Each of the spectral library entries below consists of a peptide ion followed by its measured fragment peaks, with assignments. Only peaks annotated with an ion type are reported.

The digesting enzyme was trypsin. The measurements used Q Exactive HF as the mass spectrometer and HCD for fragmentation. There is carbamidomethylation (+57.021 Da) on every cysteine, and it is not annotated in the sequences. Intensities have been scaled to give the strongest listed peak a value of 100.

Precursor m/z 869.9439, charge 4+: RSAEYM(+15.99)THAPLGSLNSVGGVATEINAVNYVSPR
102.055 10 immonium E
110.071 28 immonium H
136.076 67 immonium Y
143.118 16 int LG-CO
171.113 12 int LG
173.129 14 int SL-CO
175.119 33 y1+
183.149 22 int PL-CO
201.123 18 int SL
211.144 11 int PL
214.118 10 int VN
228.134 14 int LN
231.098 10 int TE
255.145 8 y2-NH3+
272.172 44 y2+
282.181 9 int APL
299.171 11 int INA
359.203 100 y3+
371.229 8 int LGSL
377.182 10 int VNY
444.218 10 b4+
458.271 25 y4+
532.234 17 b9++
577.942 17 b16+++
621.336 26 y5+
629.971 19 b18+++
637.302 15 b11++
648.978 9 b19+++
700.323 23 b13-H2O++
709.326 20 b13++
735.378 72 y6+
756.866 12 b14-H2O++
757.368 16 b14-H2O++ isotope
765.869 20 b14++
822.894 33 b15++
834.447 46 y7+
857.407 45 b16-H2O++
866.412 49 b16++
881.764 13 b26+++
905.487 39 y8+
906.938 25 b17-H2O++
915.946 25 b17++
944.447 26 b18++
972.963 88 b19++
992.430 12 b8+
999.463 18 b9-CH4SO+
1019.528 95 y9+
1022.495 37 b20++
1058.019 15 b21++
1058.524 28 b21++ isotope
1063.459 38 b9+
1100.032 10 b22-NH3++
1132.611 53 y10+
1173.057 20 b23++
1173.562 38 b23++ isotope
1261.649 23 y11+
1362.690 18 y12+
1433.741 24 y13+
Certainty: 0.90

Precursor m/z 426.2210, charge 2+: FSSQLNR
101.071 2 immonium Q
120.081 100 immonium F
158.092 2 y1-NH3+
175.119 10 y1+
207.113 21 a2+
217.098 4 b2-H2O+
235.108 7 b2+
272.135 4 y2-NH3+
289.161 5 y2+
385.220 2 y3-NH3+
402.246 11 y3+
513.275 4 y4-NH3+
530.305 7 y4+
600.309 2 y5-NH3+
617.336 38 y5+
686.358 3 y6-H2O+
687.344 2 y6-NH3+
704.368 36 y6+
Certainty: 0.99